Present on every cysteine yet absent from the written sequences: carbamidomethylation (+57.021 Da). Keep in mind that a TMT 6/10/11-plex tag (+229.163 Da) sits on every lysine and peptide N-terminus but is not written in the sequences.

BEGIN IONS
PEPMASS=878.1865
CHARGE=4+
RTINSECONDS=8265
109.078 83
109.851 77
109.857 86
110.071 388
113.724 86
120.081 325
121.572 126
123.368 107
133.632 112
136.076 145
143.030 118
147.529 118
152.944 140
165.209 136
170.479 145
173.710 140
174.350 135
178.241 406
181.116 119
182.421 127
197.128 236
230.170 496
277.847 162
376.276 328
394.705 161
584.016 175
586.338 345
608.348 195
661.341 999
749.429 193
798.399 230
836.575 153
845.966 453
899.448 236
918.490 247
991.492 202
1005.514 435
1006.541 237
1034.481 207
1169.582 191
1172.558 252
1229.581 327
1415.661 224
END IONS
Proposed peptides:
- GDLAQGFSPVIQGHTDELWGLCTHPFQNR	90%
Modifications: only the fixed ones
Elemental formula: C153[13C]4H234N43[15N]O46S
Calculated monoisotopic mass: 3508.7149 Da
Precursor mass error: +0.6 ppm
Share of listed intensity explained: 54%
Backbone bonds with an ion: 11 of 28
Taxon: Felis catus
Stretches of unproven order: G1-A4, Q5-F7, P9-Q12, G13-E17, L21-C22, P25-R29
Peak labels:
| m/z | ion |
|---|---|
| 110.071 | immonium H |
| 120.081 | immonium F |
| 197.128 | int(PV) |
| 230.170 | cleaved tag |
| 586.338 | b4 |
| 661.341 | y5 |
| 798.399 | y6 |
| 899.448 | y7 |
| 918.490 | b7 |
| 991.492 | b17^2 |
| 1005.514 | b8 |
| 1034.481 | y17^2 |
| 1169.582 | b20^2 |
| 1172.558 | y9 |
| 1229.581 | y10 |
| 1415.661 | y11 |

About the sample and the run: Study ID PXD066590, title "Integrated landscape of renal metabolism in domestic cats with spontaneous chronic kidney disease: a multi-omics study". Species of origin: Felis catus. Sample details: material: kidney medulla. Digestion: trypsin. The spectra were recorded on Orbitrap Fusion Lumos.